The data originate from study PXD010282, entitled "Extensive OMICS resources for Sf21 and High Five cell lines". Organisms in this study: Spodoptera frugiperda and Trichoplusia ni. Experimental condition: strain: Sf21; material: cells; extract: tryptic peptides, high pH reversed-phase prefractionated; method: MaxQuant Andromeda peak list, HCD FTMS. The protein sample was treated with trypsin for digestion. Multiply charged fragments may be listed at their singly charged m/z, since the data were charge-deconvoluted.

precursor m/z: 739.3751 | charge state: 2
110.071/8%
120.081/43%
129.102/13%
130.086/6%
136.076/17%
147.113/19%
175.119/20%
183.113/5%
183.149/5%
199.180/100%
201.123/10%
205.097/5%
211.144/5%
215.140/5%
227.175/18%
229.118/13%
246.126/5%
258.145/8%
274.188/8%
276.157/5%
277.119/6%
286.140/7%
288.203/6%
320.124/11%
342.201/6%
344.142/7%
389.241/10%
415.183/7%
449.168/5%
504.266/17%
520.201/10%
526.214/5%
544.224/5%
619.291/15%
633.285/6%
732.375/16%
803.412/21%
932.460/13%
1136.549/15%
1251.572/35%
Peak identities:
mz,ion
147.113,y(1)
276.157,y(2)
389.241,y(3)
504.266,y(4)
619.291,y(5)
732.375,y(6)
803.412,y(7)
932.460,y(8)
1136.549,y(10)
1251.572,y(11)
227.175,b(2)
342.201,b(3)
129.102,y(1)-H2O
130.086,y(1)-NH3
258.145,y(2)-H2O
199.180,a(2)
201.123,internal ID-CO
205.097,internal GF
229.118,internal ID
277.119,internal FE
286.140,internal IDG
320.124,internal DGF
344.142,internal LDD
415.183,internal ALDD
449.168,internal DGFE
120.081,immonium F
First choice: IIDGFEALDDLEK (99%)
Mods: none
Calculated monoisotopic mass: 1476.7348 Da
Precursor error: +0.6 ppm
Matched intensity: 80%
Neutral mass: 1476.736 Da